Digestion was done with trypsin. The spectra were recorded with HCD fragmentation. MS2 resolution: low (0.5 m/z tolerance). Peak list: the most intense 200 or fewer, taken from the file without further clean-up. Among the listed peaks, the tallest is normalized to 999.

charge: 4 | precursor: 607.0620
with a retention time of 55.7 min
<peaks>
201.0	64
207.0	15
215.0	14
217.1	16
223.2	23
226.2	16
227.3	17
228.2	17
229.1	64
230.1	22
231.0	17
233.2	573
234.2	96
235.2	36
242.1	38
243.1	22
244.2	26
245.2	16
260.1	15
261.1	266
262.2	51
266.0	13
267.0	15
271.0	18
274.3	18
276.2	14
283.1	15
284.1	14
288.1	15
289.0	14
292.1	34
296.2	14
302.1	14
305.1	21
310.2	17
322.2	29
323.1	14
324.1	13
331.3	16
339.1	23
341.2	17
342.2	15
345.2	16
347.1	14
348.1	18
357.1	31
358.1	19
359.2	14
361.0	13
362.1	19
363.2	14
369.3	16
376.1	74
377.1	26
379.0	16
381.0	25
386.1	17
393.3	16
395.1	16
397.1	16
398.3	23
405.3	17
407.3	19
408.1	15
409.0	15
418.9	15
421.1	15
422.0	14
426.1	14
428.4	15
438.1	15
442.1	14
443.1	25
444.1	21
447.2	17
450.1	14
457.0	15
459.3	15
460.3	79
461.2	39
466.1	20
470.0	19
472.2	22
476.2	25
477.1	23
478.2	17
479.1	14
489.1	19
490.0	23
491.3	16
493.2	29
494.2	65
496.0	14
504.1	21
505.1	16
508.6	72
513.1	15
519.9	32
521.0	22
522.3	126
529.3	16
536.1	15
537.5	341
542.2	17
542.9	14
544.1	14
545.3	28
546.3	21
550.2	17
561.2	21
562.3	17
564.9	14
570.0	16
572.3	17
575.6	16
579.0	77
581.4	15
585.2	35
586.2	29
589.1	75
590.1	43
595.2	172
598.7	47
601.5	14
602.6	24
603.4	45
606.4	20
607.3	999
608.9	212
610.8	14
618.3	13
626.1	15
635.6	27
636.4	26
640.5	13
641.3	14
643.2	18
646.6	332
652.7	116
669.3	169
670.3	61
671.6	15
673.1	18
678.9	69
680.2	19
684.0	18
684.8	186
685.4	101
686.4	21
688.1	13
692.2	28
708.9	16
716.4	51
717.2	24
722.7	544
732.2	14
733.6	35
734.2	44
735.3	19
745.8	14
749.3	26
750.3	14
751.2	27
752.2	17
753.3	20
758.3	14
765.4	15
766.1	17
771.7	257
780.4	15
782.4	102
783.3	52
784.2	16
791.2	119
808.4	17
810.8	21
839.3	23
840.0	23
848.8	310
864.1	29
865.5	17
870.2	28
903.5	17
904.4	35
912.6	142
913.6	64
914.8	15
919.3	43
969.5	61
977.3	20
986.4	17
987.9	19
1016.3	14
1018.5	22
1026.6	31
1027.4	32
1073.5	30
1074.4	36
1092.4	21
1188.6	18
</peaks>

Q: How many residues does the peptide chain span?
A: 20 residues in total.

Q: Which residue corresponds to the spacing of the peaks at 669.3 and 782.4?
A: Here the gap is 113.1, a match for leucine or isoleucine (L/I) with its residue mass of 113.1.

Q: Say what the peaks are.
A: 322.2: y2 +FR | 522.3: y4 +TV | 669.3: y5 +F | 782.4: y6 +L | 460.3: y7^2+ +H | 537.5: y9^2+ +GP | 1188.6: y10 +D | 595.2: y10^2+ | 652.7: y11^2+ +D | 791.2: y13^2+ +NY | 848.8: y14^2+ +D | 912.6: y15^2+ +K | 646.6: y16^3+ +I | 684.8: y17^3+ +D | 722.7: y18^3+ +I | 771.7: y19^3+ +F | 261.1: b2 +LF | 233.2: a2 | 670.3: y5 13C | 783.3: y6 13C

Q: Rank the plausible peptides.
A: LFIDIKDNYDDGPHLFTVFR 0.99